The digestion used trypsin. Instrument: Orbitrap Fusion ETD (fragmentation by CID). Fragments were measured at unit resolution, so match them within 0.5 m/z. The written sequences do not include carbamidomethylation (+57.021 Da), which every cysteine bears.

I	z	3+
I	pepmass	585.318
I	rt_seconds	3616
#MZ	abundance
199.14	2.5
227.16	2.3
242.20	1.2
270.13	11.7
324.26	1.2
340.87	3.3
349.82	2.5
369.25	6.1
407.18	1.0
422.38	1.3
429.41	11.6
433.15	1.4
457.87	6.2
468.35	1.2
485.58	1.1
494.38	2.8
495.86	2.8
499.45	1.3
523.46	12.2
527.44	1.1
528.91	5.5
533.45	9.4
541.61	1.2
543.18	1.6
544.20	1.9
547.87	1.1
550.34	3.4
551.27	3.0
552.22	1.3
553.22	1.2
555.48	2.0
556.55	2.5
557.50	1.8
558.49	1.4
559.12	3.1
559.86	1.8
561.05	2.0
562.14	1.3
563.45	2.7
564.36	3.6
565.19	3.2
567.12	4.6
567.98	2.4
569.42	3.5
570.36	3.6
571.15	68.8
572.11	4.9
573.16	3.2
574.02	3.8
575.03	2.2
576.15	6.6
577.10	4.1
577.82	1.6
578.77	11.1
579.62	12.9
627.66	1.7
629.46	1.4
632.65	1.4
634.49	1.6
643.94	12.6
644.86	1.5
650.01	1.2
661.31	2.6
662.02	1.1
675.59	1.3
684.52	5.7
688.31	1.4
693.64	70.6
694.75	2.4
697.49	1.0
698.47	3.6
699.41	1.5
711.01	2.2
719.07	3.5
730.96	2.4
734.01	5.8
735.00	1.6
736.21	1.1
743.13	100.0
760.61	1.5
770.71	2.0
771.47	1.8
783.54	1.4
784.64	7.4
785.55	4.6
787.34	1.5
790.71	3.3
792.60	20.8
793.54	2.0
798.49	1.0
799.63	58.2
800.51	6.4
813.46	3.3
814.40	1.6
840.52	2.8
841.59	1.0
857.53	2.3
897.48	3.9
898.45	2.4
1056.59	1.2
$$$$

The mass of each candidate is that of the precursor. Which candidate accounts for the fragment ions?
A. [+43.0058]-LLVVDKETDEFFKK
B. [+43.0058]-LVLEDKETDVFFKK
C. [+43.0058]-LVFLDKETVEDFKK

The answer is A. Compare the matched b and y ions: 18 for A, 8 for B and 3 for C.

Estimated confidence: very likely, 85%
Ions assigned: 569.42 -> y4 | 698.47 -> y5 | 813.46 -> y6 | 457.87 -> y7++ | 643.94 -> y10++ | 693.64 -> y11++ | 743.13 -> y12++ | 799.63 -> y13++ | 533.45 -> y13+++ | 270.13 -> b2 | 369.25 -> b3 | 840.52 -> b7 | 528.91 -> b9++ | 579.62 -> precursor-H2O+++ | 699.41 -> y5 isotope | 814.40 -> y6 isotope | 841.59 -> b7 isotope